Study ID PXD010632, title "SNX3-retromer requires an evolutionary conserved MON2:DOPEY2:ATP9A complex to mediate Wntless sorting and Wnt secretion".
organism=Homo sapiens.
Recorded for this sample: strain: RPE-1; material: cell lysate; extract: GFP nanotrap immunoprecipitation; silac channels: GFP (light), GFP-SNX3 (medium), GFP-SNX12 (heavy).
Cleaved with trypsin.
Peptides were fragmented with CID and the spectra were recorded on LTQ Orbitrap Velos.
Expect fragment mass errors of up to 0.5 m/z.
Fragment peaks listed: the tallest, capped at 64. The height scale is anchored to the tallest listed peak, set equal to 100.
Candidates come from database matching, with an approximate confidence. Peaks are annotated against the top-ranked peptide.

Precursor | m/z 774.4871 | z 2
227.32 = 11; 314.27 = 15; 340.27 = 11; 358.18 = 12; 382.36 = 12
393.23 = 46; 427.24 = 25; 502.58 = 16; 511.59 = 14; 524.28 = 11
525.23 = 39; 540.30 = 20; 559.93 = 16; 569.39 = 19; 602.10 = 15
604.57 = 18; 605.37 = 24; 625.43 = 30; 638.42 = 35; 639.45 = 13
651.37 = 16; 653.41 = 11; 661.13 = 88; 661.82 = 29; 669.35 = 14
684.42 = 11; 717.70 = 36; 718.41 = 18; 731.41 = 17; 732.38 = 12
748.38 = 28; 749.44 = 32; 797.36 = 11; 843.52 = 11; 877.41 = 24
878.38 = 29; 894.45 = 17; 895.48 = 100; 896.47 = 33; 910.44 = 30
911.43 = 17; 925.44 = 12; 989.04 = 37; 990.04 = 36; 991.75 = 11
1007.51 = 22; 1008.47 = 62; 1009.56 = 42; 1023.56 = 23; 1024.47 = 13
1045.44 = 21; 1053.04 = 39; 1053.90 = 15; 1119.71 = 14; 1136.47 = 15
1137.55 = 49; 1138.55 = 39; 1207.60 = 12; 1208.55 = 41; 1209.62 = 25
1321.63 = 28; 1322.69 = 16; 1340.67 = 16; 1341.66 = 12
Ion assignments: y4 at 393.23, y5 at 525.23, y6 at 638.42, y8 at 895.48, y9 at 1008.47, y10 at 1137.55, y11 at 1208.55, y12 at 1321.63, y13^2 at 717.70, b3 at 340.27, b5 at 540.30, b6 at 653.41, b8 at 910.44, b9 at 1023.56, b12 at 1340.67, y7-H2O at 748.38, y8-H2O at 877.41, y8-NH3 at 878.38, y10^2 or b10-H2O^2 at 569.39, y6 M+1 at 639.45, y8 M+1 at 896.47, b8 M+1 at 911.43, y9 M+1 at 1009.56, b9 M+1 at 1024.47, y10 M+1 at 1138.55, y11 M+1 at 1209.62, b12 M+1 at 1341.66
Best match: ILLAELEQLK(+4.03)GQGK(+4.03)
Probability: 0.99
Lower-ranked matches: n/a
PTMs: a SILAC label on K10 and a SILAC label on K14; Formula: C69H114[2H]8N18O21; Theoretical neutral mass: 1546.9534 Da; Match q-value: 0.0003; Protein match: Vimentin (VIM, P08670); Protein positions: 130-143; Organism: Homo sapiens; Order taken from the database: E7-Q8, G11-Q12, G13-K14